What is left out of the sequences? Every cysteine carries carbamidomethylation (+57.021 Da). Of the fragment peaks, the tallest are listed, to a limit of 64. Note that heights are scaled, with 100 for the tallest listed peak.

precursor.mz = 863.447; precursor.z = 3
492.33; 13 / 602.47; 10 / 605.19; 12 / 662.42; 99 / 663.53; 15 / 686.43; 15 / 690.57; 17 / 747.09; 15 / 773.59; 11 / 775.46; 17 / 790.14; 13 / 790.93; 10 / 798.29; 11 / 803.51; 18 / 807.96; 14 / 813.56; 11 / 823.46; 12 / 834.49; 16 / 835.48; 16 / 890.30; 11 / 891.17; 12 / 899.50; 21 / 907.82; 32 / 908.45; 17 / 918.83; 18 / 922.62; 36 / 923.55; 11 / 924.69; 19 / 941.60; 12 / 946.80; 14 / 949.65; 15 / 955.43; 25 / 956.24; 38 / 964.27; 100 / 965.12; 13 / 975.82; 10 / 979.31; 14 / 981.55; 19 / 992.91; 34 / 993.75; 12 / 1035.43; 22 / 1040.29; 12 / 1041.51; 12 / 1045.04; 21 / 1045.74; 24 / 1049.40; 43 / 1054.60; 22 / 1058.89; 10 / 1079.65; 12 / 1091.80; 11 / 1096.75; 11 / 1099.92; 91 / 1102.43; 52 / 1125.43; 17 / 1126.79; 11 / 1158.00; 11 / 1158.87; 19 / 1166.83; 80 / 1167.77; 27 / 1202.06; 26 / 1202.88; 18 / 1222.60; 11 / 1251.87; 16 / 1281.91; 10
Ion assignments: b18++ at 964.27, y6+ at 662.42, b21++ at 1099.92, y21++ at 1166.83, y20++ at 1102.43, b20++ at 1049.40, y8+ at 922.62, b19++ at 992.91, b17++ at 907.82, y19++ at 1045.04, y16++ at 924.69, y14++ at 803.51, y7+ at 775.46, y12++ at 690.57, y11+ at 1251.87, y13++ at 747.09, y6+ 13C at 663.53, y4+ at 492.33, y5+ or b12++ at 605.19, y8+ 13C at 923.55, b11+ at 1096.75
Putative peptide: NAAENGAIQNLIKEEAFLGITDEK
Confidence: firm, 99%
Modifications: none
Chemical formula: C112H182N30O40
Monoisotopic mass: 2587.3130 Da
Share of listed intensity explained: 53%
Bonds covered: 14 of 23
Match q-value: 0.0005
Protein: Mannose-binding protein C (MBL2, P11226)
Protein positions: 167-190
Protein's organism: Homo sapiens
Measured neutral mass: 2587.319 Da

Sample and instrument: Organism(s): Homo sapiens. Experimental condition: material: blood plasma, immunodepleted of 14 abundant proteins. Digest: trypsin. For these measurements the instrument was LTQ Orbitrap Elite and fragmentation was done by CID. Fragment m/z values are accurate only to about 0.5.